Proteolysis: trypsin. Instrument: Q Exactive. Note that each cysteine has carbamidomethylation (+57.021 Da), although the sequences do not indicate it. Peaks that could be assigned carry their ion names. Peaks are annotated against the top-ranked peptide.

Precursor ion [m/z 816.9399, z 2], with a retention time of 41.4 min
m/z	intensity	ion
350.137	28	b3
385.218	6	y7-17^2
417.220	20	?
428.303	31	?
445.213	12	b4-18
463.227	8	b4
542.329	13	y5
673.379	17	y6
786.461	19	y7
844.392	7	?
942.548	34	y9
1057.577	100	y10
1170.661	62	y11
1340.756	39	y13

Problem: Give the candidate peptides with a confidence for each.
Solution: EYGLIDGVIMNPLKA 0.99

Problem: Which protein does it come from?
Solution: ATP-dependent Clp protease proteolytic subunit 5, chloroplastic (CLPP5, Q9S834), residues 277 to 291 (not unique: other genes encoding it, 1).

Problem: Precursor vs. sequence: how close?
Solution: That is an error of +3.7 ppm, since the calculated m/z is 816.9369.

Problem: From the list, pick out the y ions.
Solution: y5, y6, y7, y9, y10, y11 and y13.

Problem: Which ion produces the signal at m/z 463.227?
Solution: The peak at m/z 463.227 comes from b4, that is, the first 4 residues (EYGL), charge 1+.